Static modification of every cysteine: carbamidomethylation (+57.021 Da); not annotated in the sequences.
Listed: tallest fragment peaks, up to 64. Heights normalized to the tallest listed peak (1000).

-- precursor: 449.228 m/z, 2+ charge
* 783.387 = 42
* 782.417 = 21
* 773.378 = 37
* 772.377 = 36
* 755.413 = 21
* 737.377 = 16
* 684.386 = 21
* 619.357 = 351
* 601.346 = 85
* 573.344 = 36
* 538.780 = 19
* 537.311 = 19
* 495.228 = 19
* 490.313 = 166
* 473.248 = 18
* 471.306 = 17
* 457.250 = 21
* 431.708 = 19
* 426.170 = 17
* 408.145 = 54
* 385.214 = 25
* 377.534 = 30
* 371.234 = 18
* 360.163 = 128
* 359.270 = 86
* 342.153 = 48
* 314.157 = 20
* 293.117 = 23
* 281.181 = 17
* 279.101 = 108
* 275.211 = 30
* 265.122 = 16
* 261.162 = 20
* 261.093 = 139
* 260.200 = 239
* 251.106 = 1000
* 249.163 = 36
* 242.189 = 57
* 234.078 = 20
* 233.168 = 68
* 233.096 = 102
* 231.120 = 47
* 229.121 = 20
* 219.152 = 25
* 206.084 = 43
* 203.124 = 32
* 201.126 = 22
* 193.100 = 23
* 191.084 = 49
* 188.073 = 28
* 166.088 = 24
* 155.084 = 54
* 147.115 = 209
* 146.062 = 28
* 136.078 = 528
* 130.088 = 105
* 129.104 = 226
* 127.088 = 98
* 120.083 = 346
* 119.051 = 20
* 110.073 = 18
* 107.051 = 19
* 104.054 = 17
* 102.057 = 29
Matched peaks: y1 +K = 147.12, y2 +L = 260.20, y3 +V = 359.27, y4 +M = 490.31, y5 +E = 619.36, y6 +Y = 782.42, b2 +DY = 279.10, b3 +E = 408.15, y1-H2O = 129.10, y1-NH3 = 130.09, y2-H2O = 242.19, y5-H2O = 601.35, b2-H2O = 261.09, a2 = 251.11, internal MV-CO = 203.12, internal MV = 231.12, internal YE-CO = 265.12, internal YE = 293.12, internal EMV-H2O = 342.15, internal EMV = 360.16, internal EMVL = 473.25, Imm-E = 102.06, Imm-M = 104.05, Imm-Y = 136.08
Sequences that fit:
#1 DYEMVLK	0.99
Elemental formula: C40H64N8O13S
Monoisotopic mass: 896.4314 Da
Matched intensity: 71%
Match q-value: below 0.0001
Neutral mass: 896.441 Da
Residues whose order the peaks leave open: none

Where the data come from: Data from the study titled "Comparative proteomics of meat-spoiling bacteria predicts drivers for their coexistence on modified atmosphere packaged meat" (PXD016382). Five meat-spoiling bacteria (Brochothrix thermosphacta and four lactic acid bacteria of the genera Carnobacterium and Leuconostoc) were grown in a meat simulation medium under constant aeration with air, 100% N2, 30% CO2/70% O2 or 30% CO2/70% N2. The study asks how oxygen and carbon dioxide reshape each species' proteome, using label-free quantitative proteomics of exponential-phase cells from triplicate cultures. Peptides were generated by digestion with trypsin. Data were collected with HCD fragmentation on Q Exactive HF-X.